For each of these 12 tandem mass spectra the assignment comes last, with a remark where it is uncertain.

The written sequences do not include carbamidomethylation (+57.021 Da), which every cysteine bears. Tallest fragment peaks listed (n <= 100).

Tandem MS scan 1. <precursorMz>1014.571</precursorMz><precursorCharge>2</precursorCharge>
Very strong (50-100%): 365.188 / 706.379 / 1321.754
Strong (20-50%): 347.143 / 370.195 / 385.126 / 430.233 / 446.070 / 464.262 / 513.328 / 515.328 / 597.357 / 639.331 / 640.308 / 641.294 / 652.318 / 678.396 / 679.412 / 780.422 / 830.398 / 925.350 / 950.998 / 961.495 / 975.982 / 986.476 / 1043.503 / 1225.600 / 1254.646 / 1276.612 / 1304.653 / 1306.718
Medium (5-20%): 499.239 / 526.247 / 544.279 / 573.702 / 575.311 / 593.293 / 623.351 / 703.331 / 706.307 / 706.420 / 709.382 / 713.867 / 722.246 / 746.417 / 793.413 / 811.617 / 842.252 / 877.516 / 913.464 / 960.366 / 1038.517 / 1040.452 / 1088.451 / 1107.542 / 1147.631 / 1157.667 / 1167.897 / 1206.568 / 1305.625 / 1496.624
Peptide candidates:
  EALPDILTSIIRTSNKEK 0.60
Labelled peaks: 526.247 = b5; 639.331 = b6; 706.379 = y6; 1157.667 = y10-18

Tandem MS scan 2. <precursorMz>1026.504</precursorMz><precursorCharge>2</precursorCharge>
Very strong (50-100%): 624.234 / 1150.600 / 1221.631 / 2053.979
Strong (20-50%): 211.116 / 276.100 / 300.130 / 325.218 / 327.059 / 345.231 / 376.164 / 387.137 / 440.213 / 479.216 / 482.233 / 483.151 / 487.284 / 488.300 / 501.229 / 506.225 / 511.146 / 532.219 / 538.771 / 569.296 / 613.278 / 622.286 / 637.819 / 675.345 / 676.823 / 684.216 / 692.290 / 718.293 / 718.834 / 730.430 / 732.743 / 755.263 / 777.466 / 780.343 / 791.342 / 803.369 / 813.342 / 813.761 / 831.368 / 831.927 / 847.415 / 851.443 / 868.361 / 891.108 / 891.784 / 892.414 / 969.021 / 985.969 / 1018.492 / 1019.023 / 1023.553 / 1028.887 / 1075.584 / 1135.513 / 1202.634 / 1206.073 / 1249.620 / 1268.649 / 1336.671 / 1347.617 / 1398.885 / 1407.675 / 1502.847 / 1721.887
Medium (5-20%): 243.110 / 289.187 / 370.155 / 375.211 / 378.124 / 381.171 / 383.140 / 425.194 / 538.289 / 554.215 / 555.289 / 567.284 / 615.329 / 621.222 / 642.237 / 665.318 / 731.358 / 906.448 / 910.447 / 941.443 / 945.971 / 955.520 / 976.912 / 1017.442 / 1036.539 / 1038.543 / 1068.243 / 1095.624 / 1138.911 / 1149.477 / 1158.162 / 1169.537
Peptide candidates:
  DAM(ox)QQQLAEYQELLDIK 0.90
Labelled peaks: 488.300 = y4; 567.284 = y9-17(2+); 718.293 = b6; 730.430 = y6; 803.369 = a7; 813.342 = b7-18; 831.368 = b7; 851.443 = y14-17(2+); 1150.600 = y9; 1221.631 = y10

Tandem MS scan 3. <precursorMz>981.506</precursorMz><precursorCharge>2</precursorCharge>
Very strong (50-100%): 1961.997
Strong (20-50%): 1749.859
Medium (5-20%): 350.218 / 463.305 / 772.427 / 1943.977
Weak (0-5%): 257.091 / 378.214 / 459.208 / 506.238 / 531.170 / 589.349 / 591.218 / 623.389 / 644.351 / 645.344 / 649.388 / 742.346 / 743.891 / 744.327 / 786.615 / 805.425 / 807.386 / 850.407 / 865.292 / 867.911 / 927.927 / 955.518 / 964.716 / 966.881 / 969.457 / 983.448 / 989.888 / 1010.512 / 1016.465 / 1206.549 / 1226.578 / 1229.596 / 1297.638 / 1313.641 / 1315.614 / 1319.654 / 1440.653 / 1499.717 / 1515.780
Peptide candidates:
  LVHLWSSETHQPVWSR 0.90
Labelled peaks: 350.218 = b3; 463.305 = b4; 644.351 = y5; 649.388 = b5; 805.425 = b7-18; 1010.512 = y8; 1226.578 = y10; 1313.641 = y11; 1499.717 = y12; 1749.859 = y14; 1961.997 = p

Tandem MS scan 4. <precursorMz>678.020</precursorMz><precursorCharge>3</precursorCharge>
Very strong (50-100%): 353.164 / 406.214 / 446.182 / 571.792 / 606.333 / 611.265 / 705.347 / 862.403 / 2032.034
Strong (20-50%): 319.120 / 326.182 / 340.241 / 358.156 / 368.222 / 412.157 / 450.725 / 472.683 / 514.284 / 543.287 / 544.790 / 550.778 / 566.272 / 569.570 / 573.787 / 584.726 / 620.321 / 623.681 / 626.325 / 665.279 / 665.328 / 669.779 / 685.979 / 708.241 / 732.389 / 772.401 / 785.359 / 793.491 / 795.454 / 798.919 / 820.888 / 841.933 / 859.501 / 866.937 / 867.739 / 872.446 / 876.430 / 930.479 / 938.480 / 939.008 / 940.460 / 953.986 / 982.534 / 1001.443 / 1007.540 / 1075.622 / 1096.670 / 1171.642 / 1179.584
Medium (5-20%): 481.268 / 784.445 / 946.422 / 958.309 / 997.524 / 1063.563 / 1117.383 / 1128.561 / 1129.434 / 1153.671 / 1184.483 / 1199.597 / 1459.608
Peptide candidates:
  GVCGACKKPIAGQVVTAMGK 0.90
Labelled peaks: 358.156 = b7-18(2+); 406.214 = y4; 481.268 = y10(2+); 571.792 = b11(2+); 606.333 = y6; 705.347 = b14-17(2+); 938.480 = y18(2+); 940.460 = b9-18; 1171.642 = y12; 1199.597 = b12; 2032.034 = p

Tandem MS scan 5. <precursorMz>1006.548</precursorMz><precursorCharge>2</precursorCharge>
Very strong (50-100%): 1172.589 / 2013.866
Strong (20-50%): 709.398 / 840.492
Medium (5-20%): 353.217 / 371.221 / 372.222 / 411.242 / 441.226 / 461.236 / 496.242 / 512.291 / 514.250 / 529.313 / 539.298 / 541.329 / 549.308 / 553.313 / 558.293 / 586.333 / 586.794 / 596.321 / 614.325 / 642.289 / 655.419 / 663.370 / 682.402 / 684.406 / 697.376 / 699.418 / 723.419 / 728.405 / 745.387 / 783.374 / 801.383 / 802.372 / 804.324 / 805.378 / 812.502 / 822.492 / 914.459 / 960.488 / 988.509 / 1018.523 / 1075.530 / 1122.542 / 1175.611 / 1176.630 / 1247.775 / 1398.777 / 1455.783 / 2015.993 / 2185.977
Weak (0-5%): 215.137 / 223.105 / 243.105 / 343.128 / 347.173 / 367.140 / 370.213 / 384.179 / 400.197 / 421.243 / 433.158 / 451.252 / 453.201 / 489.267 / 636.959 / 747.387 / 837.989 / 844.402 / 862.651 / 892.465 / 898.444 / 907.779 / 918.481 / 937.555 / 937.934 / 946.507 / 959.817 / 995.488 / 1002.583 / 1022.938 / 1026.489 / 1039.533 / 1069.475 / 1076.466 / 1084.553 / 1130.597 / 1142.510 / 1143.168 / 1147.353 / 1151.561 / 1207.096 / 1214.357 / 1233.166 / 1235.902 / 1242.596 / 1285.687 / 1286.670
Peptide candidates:
  GVLTWGLLPGPYSLGEPQK 0.90
Labelled peaks: 353.217 = b4-18; 372.222 = y3; 461.236 = PYSL internal; 539.298 = b5-18; 558.293 = y5; 586.333 = a6; 586.794 = y11(2+); 596.321 = b6-18; 614.325 = b6; 709.398 = b7-18; 728.405 = y14(2+); 812.502 = a8; 822.492 = b8-18; 840.492 = b8; 937.555 = b9; 1018.523 = y9; 1075.530 = y10; 1172.589 = y11; 1285.687 = y12; 1398.777 = y13; 1455.783 = y14

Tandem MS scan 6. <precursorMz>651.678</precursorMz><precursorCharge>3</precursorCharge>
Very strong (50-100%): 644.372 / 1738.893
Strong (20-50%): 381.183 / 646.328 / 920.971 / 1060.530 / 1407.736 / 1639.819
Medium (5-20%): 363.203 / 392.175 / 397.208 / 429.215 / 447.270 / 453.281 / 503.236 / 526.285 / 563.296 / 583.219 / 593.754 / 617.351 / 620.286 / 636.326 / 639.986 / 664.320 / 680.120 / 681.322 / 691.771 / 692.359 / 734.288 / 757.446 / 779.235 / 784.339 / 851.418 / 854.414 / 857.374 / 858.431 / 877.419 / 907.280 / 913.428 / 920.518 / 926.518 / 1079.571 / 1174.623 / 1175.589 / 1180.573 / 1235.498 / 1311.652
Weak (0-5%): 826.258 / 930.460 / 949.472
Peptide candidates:
  LTVTMPHIDGMLPAISTR 0.90
Labelled peaks: 363.203 = y3; 429.215 = VTMP internal; 644.372 = y6; 646.328 = b12-18(2+); 757.446 = y7; 1060.530 = y10; 1407.736 = y13; 1639.819 = y15; 1738.893 = y16

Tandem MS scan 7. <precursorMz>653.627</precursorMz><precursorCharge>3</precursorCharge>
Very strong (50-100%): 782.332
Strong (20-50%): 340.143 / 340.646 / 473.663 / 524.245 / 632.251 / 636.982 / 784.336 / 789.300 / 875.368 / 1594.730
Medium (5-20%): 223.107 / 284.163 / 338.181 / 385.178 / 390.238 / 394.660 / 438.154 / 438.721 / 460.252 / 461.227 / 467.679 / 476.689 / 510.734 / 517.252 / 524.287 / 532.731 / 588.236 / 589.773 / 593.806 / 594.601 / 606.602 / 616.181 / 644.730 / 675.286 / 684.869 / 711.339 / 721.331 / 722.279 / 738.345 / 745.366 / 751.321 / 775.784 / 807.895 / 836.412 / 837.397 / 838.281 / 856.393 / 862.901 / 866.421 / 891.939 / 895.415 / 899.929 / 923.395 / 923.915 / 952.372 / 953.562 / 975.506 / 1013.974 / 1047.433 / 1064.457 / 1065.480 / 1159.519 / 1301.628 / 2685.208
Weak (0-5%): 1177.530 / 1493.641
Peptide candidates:
  CGFTGHQYLLEEGEYR 0.90
Labelled peaks: 338.181 = y2; 390.238 = YLL internal; 394.660 = b7(2+); 467.679 = b8-17(2+); 524.245 = y4; 532.731 = b9(2+); 738.345 = y12-18(2+); 782.332 = y6; 862.901 = y14-17(2+); 895.415 = y7; 899.929 = y15(2+); 1047.433 = b9-17; 1064.457 = b9; 1159.519 = b10-18; 1177.530 = b10; 1594.730 = y13

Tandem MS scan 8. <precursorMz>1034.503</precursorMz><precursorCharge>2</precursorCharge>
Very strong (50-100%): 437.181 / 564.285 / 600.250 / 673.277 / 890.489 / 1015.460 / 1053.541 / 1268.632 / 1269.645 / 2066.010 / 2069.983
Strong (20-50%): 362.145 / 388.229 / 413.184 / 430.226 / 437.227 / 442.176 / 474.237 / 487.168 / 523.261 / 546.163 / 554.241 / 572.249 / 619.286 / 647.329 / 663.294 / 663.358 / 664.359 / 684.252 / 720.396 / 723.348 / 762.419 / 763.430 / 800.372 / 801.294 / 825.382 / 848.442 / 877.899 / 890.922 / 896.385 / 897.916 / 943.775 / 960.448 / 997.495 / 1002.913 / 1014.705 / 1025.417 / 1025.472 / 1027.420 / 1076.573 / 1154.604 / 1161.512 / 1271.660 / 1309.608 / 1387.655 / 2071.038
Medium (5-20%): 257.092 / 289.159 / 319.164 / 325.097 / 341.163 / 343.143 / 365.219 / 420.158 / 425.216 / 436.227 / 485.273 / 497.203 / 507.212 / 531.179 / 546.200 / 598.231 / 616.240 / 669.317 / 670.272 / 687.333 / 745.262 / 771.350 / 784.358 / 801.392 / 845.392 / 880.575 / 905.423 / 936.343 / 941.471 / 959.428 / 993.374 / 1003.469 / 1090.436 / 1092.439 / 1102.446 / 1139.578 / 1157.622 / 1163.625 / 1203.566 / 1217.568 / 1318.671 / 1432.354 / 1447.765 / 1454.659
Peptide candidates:
  SIICYYNTYQVVQFNR 0.99
Labelled peaks: 289.159 = y2; 436.227 = y3; 437.181 = ICY internal; 474.237 = b4; 564.285 = y4; 600.250 = ICYY internal; 619.286 = b5-18; 663.358 = y5; 762.419 = y6; 800.372 = b6; 877.899 = y13(2+); 890.489 = y7; 896.385 = b7-18; 1015.460 = b8; 1053.541 = y8; 1154.604 = y9; 1161.512 = b9-17; 1268.632 = y10; 1269.645 = y10+i; 1387.655 = b11-18

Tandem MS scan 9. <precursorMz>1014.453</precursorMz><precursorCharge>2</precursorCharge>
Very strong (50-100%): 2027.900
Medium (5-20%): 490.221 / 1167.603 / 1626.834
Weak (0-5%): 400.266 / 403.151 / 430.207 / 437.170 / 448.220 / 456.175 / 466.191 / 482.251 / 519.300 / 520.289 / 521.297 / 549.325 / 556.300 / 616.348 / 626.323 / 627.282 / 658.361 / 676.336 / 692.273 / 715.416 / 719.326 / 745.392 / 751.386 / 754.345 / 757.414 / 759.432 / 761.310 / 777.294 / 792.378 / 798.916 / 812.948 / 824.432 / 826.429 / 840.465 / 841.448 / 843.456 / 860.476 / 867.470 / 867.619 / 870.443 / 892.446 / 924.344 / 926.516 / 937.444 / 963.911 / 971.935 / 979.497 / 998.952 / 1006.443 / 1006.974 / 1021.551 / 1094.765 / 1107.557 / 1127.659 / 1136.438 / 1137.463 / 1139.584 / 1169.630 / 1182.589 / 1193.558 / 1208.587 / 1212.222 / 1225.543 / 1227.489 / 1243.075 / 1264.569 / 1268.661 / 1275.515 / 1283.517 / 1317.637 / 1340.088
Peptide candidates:
  KWDTLTFSQYYEMCR 0.90
Labelled peaks: 430.207 = b3; 466.191 = y3; 626.323 = b5-18; 745.392 = b6; 892.446 = b7; 979.497 = b8; 1107.557 = b9; 1136.438 = y8; 1283.517 = y9; 2027.900 = p

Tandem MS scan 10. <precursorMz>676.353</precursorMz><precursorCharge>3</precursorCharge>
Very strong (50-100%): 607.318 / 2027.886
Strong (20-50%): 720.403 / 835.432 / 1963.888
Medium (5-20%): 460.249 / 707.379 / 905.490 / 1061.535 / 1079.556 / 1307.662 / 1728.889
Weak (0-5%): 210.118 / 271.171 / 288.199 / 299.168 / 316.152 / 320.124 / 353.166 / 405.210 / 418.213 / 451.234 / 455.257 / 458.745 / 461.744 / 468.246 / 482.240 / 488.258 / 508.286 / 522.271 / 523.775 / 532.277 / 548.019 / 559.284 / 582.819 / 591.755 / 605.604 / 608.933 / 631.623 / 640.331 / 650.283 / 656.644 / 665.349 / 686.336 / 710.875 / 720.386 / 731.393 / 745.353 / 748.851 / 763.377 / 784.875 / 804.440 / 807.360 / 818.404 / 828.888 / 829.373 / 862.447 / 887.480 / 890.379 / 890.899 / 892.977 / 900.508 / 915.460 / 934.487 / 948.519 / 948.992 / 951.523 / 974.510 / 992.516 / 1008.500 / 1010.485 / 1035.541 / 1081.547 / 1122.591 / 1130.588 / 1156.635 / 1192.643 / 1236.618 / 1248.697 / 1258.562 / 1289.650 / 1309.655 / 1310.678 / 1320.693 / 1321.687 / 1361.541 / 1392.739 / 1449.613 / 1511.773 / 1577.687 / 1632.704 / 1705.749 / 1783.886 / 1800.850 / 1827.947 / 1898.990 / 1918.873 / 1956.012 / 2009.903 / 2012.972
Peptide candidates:
  AGAVGTHLPTSSLDIFGDLR 0.99
Labelled peaks: 271.171 = y2-17; 288.199 = y2; 299.168 = b4; 316.152 = SLD internal; 320.124 = FGD internal; 418.213 = y7(2+); 460.249 = y4; 607.318 = y5; 707.379 = b8; 710.875 = b15(2+); 720.403 = y6; 804.440 = b9; 818.404 = y7-17; 835.432 = y7; 887.480 = b10-18; 905.490 = b10; 948.519 = y8; 974.510 = b11-18; 992.516 = b11; 1035.541 = y9; 1061.535 = b12-18; 1079.556 = b12; 1122.591 = y10; 1192.643 = b13; 1289.650 = b14-18; 1307.662 = b14; 1320.693 = y12; 1321.687 = y12+i; 1728.889 = y16; 1827.947 = y17; 1898.990 = y18; 1956.012 = y19

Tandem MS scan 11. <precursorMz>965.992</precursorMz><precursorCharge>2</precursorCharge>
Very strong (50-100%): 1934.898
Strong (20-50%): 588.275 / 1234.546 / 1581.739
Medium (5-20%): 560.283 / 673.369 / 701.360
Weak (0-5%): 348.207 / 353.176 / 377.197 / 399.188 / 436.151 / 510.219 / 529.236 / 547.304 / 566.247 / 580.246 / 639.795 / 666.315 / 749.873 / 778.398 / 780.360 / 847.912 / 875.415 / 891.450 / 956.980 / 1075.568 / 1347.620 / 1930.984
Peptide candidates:
  EPTAESLQALCALGLAMR 0.90
Labelled peaks: 377.197 = y3; 399.188 = b4; 510.219 = b5-18; 547.304 = y5; 891.450 = y8; 956.980 = p-18(2+); 1075.568 = y10; 1930.984 = p

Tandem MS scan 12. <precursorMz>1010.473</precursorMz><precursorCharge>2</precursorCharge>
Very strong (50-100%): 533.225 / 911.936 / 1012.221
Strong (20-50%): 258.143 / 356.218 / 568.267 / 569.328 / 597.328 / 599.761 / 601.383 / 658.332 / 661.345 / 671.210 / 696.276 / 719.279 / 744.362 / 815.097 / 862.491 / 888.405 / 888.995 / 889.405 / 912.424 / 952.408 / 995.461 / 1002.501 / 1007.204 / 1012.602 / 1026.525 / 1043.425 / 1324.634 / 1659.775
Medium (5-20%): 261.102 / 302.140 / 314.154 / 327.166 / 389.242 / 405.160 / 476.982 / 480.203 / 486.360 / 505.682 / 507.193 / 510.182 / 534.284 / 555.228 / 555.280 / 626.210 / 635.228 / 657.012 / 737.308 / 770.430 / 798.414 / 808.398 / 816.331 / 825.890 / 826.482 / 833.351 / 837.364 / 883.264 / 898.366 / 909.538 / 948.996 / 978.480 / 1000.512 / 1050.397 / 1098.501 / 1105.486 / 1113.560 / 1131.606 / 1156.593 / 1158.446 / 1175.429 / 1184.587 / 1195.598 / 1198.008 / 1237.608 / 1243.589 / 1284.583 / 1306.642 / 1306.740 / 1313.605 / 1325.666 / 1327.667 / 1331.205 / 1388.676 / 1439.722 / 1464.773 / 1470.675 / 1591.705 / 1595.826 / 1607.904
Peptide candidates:
  MLCQYSNCTFNLVLEK 0.99
Labelled peaks: 258.143 = y2-18; 389.242 = y3; 405.160 = b3; 533.225 = b4; 601.383 = y5; 696.276 = b5; 744.362 = y12(2+); 808.398 = y13(2+); 862.491 = y7; 888.405 = y14(2+); 1158.446 = b9; 1237.608 = y10; 1306.642 = y11-18; 1324.634 = y11; 1470.675 = y12-17

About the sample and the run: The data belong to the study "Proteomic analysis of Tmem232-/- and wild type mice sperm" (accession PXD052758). Derived from Mus musculus. The proteins were cleaved with trypsin. MS used: timsTOF Pro. The peak lists were processed by MaxQuant, which moves fragments of known charge to their 1+ m/z.